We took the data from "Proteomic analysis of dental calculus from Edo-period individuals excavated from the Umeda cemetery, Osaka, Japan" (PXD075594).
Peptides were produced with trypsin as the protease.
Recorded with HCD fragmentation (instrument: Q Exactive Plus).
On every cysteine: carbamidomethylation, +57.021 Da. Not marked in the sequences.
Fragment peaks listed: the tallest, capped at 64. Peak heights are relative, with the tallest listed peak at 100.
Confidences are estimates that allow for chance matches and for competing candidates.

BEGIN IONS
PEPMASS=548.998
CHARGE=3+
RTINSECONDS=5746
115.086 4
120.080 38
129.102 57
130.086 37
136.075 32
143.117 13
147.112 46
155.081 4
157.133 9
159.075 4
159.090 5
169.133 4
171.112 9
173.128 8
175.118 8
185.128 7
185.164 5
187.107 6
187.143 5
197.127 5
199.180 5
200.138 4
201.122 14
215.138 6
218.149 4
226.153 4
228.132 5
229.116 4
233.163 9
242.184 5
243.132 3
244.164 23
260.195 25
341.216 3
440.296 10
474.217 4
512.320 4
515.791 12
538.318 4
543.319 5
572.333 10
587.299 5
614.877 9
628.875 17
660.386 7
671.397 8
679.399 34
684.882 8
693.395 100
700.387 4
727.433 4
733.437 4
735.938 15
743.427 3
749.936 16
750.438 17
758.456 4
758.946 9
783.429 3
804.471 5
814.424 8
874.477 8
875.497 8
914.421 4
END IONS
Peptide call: RVALYGVDRLIELK (confident, 99%)
Calculated monoisotopic mass: 1643.9723 Da | Intensity explained: 67% | Backbone bonds with an ion: 8 of 13 | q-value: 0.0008
Fragment annotation: 147.11 y1+; 260.20 y2+; 440.30 b4+; 660.39 b6+; 874.48 b8+; 515.79 b9++; 572.33 b10++; 628.88 b11++; 693.40 b12++; 749.94 b13++; 129.10 y1-H2O+; 130.09 y1-NH3+; 242.18 y2-H2O+; 735.94 y13-H2O++; 120.08 b2-NH3++; 684.88 b12-NH3++; 543.32 parent-NH3+++; 143.12 internal-VA-CO; 157.13 internal-AL-CO; 171.11 internal-VA; 185.13 internal-AL; 215.14 internal-IE-CO; 243.13 internal-IE; 512.32 internal-RLIE; 136.08 imm(Y); 750.44 b13++ iso1